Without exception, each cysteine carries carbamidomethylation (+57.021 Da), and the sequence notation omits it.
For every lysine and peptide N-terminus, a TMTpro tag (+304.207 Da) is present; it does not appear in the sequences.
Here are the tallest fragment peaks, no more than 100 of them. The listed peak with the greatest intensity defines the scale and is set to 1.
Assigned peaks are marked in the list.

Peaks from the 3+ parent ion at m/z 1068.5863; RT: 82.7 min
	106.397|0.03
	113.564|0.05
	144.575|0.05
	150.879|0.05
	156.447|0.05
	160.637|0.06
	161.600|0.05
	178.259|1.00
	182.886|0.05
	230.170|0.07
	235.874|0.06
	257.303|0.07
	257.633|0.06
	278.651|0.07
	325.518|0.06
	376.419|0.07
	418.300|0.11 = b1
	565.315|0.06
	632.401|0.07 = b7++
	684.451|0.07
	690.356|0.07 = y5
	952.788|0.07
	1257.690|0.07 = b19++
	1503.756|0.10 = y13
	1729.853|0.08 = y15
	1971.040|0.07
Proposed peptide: LAVKEGGPNPENNSSLANILELCR
Match probability: 60%

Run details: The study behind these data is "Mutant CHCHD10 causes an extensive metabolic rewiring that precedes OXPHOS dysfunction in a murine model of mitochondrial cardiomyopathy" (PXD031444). Sampled organism(s): Mus musculus. Sample details: material: heart. Proteolysis: trypsin. The spectra come from Orbitrap Fusion Lumos, and fragmentation was by HCD.